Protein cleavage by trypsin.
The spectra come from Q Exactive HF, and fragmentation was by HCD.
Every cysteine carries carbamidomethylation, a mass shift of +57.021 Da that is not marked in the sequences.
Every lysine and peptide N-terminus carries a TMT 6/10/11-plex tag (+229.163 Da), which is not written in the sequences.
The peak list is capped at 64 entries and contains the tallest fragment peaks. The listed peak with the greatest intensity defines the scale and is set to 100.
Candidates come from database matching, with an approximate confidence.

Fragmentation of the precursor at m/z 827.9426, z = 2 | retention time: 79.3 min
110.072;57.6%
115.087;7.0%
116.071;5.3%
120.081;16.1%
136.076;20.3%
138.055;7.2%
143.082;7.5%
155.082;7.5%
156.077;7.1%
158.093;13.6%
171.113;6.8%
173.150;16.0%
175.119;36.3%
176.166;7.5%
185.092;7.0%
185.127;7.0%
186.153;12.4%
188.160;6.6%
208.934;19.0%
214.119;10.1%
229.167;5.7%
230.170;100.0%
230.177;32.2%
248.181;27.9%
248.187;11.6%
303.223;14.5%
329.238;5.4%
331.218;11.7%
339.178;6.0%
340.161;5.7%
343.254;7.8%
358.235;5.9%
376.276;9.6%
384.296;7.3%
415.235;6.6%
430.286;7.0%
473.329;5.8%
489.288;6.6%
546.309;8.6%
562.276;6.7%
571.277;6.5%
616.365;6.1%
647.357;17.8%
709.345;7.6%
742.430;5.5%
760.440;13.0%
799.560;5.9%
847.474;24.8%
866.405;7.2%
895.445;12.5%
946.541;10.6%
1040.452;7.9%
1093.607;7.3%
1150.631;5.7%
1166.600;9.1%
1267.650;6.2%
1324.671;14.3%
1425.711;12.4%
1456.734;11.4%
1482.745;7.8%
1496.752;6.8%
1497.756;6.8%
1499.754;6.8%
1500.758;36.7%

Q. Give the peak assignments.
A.
m/z 175.12: y1
m/z 562.28: y5
m/z 709.35: y6
m/z 895.45: y8
m/z 1166.60: y11
m/z 1267.65: y12
m/z 1324.67: y13
m/z 331.22: b1
m/z 489.29: b3
m/z 546.31: b4
m/z 647.36: b5
m/z 760.44: b6
m/z 847.47: b7
m/z 946.54: b8
m/z 1093.61: b9
m/z 1150.63: b10
m/z 158.09: y1-NH3
m/z 742.43: b6-H2O
m/z 303.22: a1
m/z 120.08: immonium F
m/z 230.17: tag ion

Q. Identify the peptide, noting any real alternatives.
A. TGTGTLSVFGMQAR
How sure: 99%